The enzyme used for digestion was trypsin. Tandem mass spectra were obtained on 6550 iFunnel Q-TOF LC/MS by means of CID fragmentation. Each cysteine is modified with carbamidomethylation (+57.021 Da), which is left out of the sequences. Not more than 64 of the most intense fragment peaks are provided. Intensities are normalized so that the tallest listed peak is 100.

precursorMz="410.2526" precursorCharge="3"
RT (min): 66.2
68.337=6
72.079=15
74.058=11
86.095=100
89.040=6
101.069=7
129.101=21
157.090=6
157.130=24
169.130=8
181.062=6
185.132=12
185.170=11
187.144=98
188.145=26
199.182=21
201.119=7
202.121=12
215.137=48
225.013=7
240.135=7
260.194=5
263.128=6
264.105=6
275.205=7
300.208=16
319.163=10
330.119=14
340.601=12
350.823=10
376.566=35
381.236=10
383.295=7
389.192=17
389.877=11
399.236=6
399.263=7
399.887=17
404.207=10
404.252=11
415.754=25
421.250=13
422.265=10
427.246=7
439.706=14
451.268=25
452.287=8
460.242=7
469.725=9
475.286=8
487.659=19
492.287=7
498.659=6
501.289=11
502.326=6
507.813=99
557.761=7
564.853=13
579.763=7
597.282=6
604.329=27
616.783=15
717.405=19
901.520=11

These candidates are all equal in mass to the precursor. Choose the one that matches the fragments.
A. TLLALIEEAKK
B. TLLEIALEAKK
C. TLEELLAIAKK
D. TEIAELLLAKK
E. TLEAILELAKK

It is A, TLLALIEEAKK. b and y ions that find a matching peak: 10 for A, 6 for B, 3 for C, 1 for D and 3 for E.

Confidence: 0.90
Identified fragments: 74.058 -> y1^2, 86.095 -> imm(L/I), 129.101 -> y1-18, 187.144 -> a2, 215.137 -> b2, 275.205 -> y2, 399.263 -> b4, 404.252 -> parent-18^3, 415.754 -> y7^2, 451.268 -> y8^2, 475.286 -> y4, 507.813 -> y9^2, 604.329 -> y5, 717.405 -> y6, 901.520 -> y8